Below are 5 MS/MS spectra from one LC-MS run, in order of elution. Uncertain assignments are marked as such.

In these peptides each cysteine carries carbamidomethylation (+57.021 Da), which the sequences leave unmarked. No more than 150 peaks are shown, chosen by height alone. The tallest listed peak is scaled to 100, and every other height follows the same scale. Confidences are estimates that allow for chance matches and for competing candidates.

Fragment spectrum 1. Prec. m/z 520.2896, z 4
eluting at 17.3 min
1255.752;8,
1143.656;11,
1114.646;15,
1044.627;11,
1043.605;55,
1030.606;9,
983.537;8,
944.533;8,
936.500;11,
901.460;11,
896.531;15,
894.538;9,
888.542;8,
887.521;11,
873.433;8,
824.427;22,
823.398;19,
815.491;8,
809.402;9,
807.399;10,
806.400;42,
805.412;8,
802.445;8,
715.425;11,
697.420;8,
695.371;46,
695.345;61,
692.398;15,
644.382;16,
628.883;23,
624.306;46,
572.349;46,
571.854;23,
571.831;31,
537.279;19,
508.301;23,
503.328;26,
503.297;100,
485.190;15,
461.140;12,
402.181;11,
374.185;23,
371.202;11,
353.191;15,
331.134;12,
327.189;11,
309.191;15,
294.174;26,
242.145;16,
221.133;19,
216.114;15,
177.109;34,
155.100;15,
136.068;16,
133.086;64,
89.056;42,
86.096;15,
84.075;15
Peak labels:
m/z 294.174: y2 +FK
m/z 537.279: y4 +GW
m/z 624.306: y5 +S
m/z 695.345: y6 +A
m/z 823.398: y7 +Q
m/z 936.500: y8 +L
m/z 896.531: b8
m/z 1043.605: b9 +F
m/z 571.831: b10++ +V
m/z 1255.752: b11 +L
m/z 692.398: b12++ +Q
m/z 805.412: y7-H2O
m/z 86.096: immonium L/I
Likeliest peptide: KAEGLIRQFVLQASGWFK
Match confidence: 0.90
Formula: C98H152N26O24 | Calculated mass: 2077.1473 Da | Share of listed intensity explained: 27% | Source protein: Ribosome-binding factor A (rbfA, O25688) | Residues: 62-79 | Residues the ladder does not order: K1-Q8, G15-W16, F17-K18

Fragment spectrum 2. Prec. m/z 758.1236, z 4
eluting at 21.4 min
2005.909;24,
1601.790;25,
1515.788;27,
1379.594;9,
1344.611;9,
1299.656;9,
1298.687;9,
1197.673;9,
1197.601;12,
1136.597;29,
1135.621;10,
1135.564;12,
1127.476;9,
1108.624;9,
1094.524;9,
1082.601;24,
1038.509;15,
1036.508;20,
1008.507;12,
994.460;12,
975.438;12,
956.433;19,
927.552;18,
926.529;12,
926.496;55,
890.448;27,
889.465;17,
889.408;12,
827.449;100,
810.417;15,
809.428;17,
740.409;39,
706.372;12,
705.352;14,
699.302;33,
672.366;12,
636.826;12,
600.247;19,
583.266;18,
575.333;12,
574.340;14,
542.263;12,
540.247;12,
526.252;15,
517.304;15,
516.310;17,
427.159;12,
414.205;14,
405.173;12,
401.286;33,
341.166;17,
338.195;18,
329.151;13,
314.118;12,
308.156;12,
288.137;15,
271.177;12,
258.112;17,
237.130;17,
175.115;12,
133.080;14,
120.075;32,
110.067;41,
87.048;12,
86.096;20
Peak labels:
m/z 401.286: y3 +ILR
m/z 516.310: y4 +D
m/z 740.409: y6 +SH
m/z 827.449: y7 +S
m/z 926.496: y8 +V
m/z 1082.601: y10 +GV
m/z 1197.601: y11 +D
m/z 1298.687: y12 +T
m/z 574.340: b5
m/z 1036.508: b9
m/z 1135.564: b10 +V
m/z 636.826: b11++ +H
m/z 271.177: y2-NH3
m/z 809.428: y7-H2O
m/z 810.417: y7-NH3
m/z 994.460: b19-NH3++
m/z 427.159: int. SSHD
m/z 86.096: immonium L/I
Likeliest peptide: [Gln->pyro-Glu]-QILVHADEFVHAGEAMTDGVVSSHDILR
Match confidence: 0.90
Formula: C132H205N37O43S | Calculated mass: 3028.4713 Da | Share of listed intensity explained: 37% | Source protein: Bifunctional DNA-directed RNA polymerase subunit beta-beta' (rpoBC, Q9ZK23) | Residues: 2705-2732 | Residues the ladder does not order: Q1-H5, A6-F9, A12-M16, G19-V20, S23-H24, I26-R28

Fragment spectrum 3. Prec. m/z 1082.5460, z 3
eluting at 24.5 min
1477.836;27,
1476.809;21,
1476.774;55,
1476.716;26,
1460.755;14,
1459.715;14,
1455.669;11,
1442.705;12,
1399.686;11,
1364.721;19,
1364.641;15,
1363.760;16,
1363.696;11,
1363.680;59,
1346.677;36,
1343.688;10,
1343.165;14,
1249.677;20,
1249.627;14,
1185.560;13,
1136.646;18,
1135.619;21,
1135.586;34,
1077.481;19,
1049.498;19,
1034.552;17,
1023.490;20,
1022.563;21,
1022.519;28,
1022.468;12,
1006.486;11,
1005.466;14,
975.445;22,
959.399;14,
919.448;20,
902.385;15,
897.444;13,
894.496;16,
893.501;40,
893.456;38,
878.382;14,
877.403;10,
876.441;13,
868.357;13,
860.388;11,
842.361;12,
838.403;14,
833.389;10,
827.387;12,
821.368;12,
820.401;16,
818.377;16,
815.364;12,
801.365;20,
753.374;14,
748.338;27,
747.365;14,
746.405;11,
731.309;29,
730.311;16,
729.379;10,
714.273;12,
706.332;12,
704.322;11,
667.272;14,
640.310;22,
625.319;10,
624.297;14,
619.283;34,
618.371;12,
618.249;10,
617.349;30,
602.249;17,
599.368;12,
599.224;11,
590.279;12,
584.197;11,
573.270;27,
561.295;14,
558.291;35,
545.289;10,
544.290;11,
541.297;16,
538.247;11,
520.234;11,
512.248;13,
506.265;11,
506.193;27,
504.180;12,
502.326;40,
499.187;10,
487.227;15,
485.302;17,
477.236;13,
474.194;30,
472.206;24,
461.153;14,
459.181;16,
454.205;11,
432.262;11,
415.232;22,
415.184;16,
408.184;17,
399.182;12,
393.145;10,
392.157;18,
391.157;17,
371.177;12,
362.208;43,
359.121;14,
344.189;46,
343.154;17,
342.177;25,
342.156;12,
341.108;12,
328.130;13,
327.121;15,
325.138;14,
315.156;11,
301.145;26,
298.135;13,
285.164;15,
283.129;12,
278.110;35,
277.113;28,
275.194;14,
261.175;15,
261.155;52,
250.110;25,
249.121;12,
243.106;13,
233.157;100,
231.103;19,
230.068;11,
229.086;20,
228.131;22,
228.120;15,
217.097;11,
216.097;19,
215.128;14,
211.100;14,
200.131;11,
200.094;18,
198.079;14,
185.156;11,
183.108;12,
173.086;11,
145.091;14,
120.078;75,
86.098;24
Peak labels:
m/z 502.326: y4
m/z 617.349: y5 +D
m/z 746.405: y6 +E
m/z 893.456: y7 +F
m/z 1022.519: y8 +E
m/z 1135.586: y9 +L
m/z 1249.627: y10 +N
m/z 625.319: y10++
m/z 1363.680: y11 +N
m/z 1476.774: y12 +L
m/z 1343.165: y22++
m/z 1442.705: y24++ +AQ
m/z 261.155: b2 +FL
m/z 362.208: b3 +T
m/z 561.295: b5 +AQ
m/z 838.403: b7 +NY
m/z 1455.669: b12
m/z 485.302: y4-NH3
m/z 729.379: y6-NH3
m/z 876.441: y7-NH3
m/z 1005.466: y8-NH3
m/z 1346.677: y11-NH3
m/z 1459.715: y12-NH3
m/z 344.189: b3-H2O
m/z 415.232: b4-H2O
m/z 820.401: b7-H2O
m/z 821.368: b7-NH3
m/z 301.145: int. TAQ
m/z 391.157: int. FEN
m/z 506.193: int. NYNN
m/z 86.098: immonium L/I
m/z 120.078: immonium F
Likeliest peptide: FLTAQNYNNIFENTVLNNLEFEDNLKK
Match confidence: 0.90
Formula: C146H221N37O47 | Calculated mass: 3244.6041 Da | Share of listed intensity explained: 30% | Source protein: DUF262 domain-containing protein (HGK51_04845, A0ABD7CCN1) | Residues: 125-151 | Residues the ladder does not order: F1-L2, A4-Q5, N6-Y7, N8-E12, N13-V15, N24-K27

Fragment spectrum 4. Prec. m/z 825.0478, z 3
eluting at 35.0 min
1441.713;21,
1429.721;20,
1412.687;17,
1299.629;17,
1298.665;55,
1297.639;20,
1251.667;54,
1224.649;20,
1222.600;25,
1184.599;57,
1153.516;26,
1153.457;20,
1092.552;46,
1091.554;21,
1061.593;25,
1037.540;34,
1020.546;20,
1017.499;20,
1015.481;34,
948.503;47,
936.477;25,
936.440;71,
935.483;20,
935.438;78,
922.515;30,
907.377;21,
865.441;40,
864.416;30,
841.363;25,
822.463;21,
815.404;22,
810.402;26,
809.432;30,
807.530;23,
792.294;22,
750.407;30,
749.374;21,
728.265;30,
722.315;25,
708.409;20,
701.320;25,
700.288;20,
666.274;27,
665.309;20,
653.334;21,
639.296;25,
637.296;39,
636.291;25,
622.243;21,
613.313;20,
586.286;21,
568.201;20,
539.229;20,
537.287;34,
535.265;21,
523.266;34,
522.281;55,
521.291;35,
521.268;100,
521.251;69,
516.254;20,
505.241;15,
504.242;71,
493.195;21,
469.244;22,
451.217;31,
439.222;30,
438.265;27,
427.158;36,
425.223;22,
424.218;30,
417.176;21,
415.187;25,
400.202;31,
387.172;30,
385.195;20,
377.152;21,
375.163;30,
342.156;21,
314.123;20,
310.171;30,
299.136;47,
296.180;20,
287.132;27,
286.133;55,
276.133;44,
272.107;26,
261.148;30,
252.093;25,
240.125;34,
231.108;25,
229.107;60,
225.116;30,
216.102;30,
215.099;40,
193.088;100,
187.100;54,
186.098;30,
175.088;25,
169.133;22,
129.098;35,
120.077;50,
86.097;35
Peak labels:
m/z 310.171: y2 +YK
m/z 424.218: y3 +N
m/z 521.268: y4 +P
m/z 636.291: y5 +D
m/z 749.374: y6 +I
m/z 864.416: y7 +D
m/z 935.438: y8 +A
m/z 1091.554: y10 +GV
m/z 665.309: b6
m/z 504.242: y4-NH3
m/z 1017.499: y9-NH3
m/z 231.108: b2-H2O
m/z 516.254: b5-H2O
m/z 637.296: a6
m/z 86.097: immonium L/I
m/z 120.077: immonium F
m/z 936.440: y8 13C
Likeliest peptide: FTLGDMNM[Oxidation]LDVEGVADIDPNYK
Match confidence: 0.45
Runners-up: FTLGDM[Oxidation]NMLDVEGVADIDPNYK (0.40); FTLGDMEMLDVEGVADIDPNYK via the M+1 peak (0.05)
Source protein: Cytotoxicity-associated immunodominant antigen (cagA, Q9ZLT1) | Residues: 271-292

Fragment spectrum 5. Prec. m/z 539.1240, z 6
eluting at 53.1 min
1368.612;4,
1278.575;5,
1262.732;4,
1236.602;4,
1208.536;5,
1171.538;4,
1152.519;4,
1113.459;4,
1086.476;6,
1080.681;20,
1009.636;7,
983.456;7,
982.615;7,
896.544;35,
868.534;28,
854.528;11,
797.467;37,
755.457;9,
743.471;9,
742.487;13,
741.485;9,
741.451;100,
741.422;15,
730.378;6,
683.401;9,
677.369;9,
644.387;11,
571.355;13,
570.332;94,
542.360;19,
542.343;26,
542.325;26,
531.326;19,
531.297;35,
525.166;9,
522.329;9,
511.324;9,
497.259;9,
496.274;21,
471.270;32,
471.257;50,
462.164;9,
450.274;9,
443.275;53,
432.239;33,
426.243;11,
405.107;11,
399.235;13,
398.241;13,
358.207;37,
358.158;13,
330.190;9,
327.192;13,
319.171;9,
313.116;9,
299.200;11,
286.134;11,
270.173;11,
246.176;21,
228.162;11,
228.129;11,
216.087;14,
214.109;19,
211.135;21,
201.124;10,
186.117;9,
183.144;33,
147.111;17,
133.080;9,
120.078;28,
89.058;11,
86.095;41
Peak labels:
m/z 147.111: y1 +K
m/z 246.176: y2 +V
m/z 432.239: y4 +AD
m/z 644.387: y6 +IV
m/z 741.451: y7 +P
m/z 854.528: y8 +L
m/z 471.270: b5
m/z 570.332: b6 +V
m/z 797.467: b9 +IGG
m/z 399.235: b9++
m/z 896.544: b10 +V
m/z 542.343: a6
m/z 868.534: a10
m/z 405.107: int. CED
m/z 462.164: int. ATCE
m/z 496.274: int. PIVAD
m/z 86.095: immonium L/I
m/z 120.078: immonium F
Likeliest peptide: RSGGIVIGGVIAPIFFATCEDSGALPIVADVK
Match confidence: 0.90
Formula: C146H237N37O43S | Calculated mass: 3228.7217 Da | Share of listed intensity explained: 44% | Source protein: Aconitate hydratase B (acnB, P56418) | Residues: 261-292 | Residues the ladder does not order: R1-I5, I7-G9, I11-A24, I27-V28, A29-D30

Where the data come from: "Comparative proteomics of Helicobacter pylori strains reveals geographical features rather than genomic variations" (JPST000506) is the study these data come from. Recorded for this sample: organism: Helicobacter pylori. Enzymatic digestion was performed using trypsin.